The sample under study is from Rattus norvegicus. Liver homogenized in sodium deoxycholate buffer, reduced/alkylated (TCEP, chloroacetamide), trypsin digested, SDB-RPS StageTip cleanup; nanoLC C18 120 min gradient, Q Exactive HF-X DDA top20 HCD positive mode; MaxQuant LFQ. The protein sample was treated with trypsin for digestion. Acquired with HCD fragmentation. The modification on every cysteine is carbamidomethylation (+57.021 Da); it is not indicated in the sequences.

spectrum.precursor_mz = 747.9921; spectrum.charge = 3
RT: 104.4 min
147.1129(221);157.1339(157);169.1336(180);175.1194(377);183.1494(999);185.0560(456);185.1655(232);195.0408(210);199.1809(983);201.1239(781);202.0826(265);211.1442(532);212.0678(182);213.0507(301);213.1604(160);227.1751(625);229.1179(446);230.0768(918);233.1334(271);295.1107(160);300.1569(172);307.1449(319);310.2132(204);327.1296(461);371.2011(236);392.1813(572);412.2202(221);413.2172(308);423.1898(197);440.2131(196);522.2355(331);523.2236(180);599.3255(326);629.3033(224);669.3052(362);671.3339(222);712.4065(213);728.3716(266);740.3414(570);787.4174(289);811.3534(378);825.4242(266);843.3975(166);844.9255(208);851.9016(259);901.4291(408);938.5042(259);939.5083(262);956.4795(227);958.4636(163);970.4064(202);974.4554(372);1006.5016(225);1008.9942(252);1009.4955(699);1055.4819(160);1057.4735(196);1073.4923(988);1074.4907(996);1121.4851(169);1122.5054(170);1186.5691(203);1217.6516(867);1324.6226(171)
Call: DLYMVQDQQM[Oxidation]YAAFSQCK (prob. 99%)
Modified residues: oxidation on M10 | Elemental formula: C96H144N24O32S3 | Calculated mass: 2240.9541 Da | Share of listed intensity explained: 20% | Bonds covered: 10 of 17 | Organism: Rattus norvegicus | Precursor neutral mass: 2240.954 Da | Order not fixed by the main ion series: D1-L2, V5-Q9, Y11-A12, S15-Q16
Annotated peaks:
y1: 147.1129
y2: 307.1449
y4: 522.2355
y5: 669.3052
y6: 740.3414
y8: 974.4554
b2: 229.1179
b3: 392.1813
b4: 523.2236
b9: 1121.4851
y9-CH4SO: 1057.4735
a2: 201.1239